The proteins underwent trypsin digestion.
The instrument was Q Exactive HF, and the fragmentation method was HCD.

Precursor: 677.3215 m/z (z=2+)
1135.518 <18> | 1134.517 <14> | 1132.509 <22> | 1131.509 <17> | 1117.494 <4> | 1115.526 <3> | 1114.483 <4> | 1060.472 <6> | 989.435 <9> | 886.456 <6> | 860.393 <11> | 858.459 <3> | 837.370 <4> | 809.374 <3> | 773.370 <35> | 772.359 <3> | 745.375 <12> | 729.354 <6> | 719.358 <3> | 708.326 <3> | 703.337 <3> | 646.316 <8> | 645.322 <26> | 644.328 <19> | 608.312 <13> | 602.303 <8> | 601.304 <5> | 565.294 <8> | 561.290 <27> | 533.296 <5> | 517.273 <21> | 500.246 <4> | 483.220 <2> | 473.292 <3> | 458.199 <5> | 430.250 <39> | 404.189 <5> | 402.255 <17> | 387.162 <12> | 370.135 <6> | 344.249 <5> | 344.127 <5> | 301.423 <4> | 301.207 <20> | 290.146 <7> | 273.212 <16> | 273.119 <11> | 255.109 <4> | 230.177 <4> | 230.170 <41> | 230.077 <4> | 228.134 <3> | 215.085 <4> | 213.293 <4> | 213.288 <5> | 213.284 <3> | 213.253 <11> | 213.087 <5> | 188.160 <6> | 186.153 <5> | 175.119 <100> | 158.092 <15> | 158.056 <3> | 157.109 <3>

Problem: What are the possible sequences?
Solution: [TMT6plex]-AEMM[Oxidation]ELNDR, probability 98%

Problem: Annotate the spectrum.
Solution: 175.119 = y1, 230.170 = intact tag, 430.250 = b2, 773.370 = b5-CH4SO, 561.290 = b3, 645.322 = p-CH4SO(2+), 517.273 = y4, 301.207 = b1, 644.328 = b4-CH4SO, 402.255 = a2, 273.212 = a1, 158.092 = y1-NH3, 387.162 = y3-NH3, 273.119 = y2-NH3, 860.393 = y7-CH4SO, 989.435 = y8-CH4SO, 646.316 = y5, 290.146 = y2, 886.456 = b6-CH4SO, 729.354 = y6-CH4SO, 533.296 = a3, 404.189 = y3, 230.077 = internal ND, 500.246 = y4-NH3, 837.370 = b5, 1115.526 = b8-CH4SO, 708.326 = b4, 228.134 = internal LN, 809.374 = a5, 157.109 = y1-H2O

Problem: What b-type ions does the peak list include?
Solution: b1, b2, b3, b4 and b5.